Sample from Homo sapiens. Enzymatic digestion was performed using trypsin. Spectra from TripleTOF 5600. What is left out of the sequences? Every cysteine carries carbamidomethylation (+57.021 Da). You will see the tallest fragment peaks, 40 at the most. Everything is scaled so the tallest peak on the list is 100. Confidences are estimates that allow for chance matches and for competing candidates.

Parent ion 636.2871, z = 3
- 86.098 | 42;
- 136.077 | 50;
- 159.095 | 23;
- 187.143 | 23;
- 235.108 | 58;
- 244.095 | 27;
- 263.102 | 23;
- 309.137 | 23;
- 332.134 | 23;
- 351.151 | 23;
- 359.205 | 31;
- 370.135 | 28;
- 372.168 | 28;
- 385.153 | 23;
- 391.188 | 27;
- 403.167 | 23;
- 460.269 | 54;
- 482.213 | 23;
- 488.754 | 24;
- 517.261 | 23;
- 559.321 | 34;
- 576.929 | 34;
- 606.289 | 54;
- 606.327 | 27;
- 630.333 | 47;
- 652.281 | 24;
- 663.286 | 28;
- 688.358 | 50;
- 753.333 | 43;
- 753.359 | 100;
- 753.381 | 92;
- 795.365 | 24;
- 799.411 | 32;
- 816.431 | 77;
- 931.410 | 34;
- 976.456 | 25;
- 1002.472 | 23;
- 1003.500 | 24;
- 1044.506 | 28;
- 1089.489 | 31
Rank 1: DFSASYFSGEQEVTPSR
Certainty: 90%
Competing matches: -
Modified residues: none
Chemical formula: C83H119N21O31
Theoretical neutral mass: 1905.8381 Da
Mass error: +0.7 ppm
Explained intensity: 26%
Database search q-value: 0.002
Source protein: Centromere protein F (CENPF, P49454)
Location: 240-256
Precursor neutral mass: 1905.839 Da
Residues the ladder does not order: D1-F2, S3-S8, G9-E10, V13-T14, P15-R17
Assigned peaks: imm(Y) at 136.077, a2 at 235.108, b2 at 263.102, y3 at 359.205, b4-H2O at 403.167, y5 at 559.321, y6 at 688.358, y7 at 816.431, y9 at 1002.472